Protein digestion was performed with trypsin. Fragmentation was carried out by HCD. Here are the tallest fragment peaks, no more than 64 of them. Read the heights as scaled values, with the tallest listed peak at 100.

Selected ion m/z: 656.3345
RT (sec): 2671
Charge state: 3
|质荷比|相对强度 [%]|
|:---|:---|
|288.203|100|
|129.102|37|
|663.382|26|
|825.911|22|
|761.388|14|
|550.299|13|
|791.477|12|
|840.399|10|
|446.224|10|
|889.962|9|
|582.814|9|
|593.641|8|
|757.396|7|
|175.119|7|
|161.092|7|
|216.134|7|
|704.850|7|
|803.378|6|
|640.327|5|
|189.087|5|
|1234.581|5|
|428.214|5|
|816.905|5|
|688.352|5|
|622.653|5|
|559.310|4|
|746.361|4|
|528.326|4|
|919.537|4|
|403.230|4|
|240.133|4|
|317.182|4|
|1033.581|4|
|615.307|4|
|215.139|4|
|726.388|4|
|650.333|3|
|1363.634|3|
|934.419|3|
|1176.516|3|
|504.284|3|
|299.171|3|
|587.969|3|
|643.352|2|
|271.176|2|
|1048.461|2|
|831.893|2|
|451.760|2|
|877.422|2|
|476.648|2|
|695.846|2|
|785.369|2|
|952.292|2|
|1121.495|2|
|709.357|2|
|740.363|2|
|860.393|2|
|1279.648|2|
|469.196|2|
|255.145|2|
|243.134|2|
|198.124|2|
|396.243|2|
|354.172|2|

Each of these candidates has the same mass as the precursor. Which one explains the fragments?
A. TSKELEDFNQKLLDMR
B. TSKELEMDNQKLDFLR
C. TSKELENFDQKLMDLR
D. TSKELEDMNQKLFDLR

Select D (TSKELEDMNQKLFDLR).

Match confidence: high
Annotation:
mz,ion
161.092,a2
175.119,y1
189.087,b2
198.124,internal SK-H2O
215.139,internal EL-CO
216.134,internal SK
243.134,internal EL
271.176,y2-NH3
288.203,y2
299.171,b3-H2O
317.182,b3
396.243,y6(2+)
403.230,y3
428.214,b4-H2O
446.224,b4
451.760,y7-NH3(2+)
504.284,internal KLFD
550.299,y4
559.310,b5
582.814,y9(2+)
593.641,y14(3+)
622.653,y15(3+)
640.327,y10(2+)
650.333,prec-H2O(3+)
663.382,y5
688.352,b6
695.846,y11-H2O(2+)
704.850,y11(2+)
709.357,b12(2+)
761.388,y12(2+)
785.369,b7-H2O
791.477,y6
803.378,b7
816.905,y13-H2O(2+)
825.911,y13(2+)
831.893,b14-NH3(2+)
840.399,b14(2+)
889.962,y14(2+)
919.537,y7
934.419,b8
1033.581,y8
1048.461,b9
1176.516,b10
1279.648,y10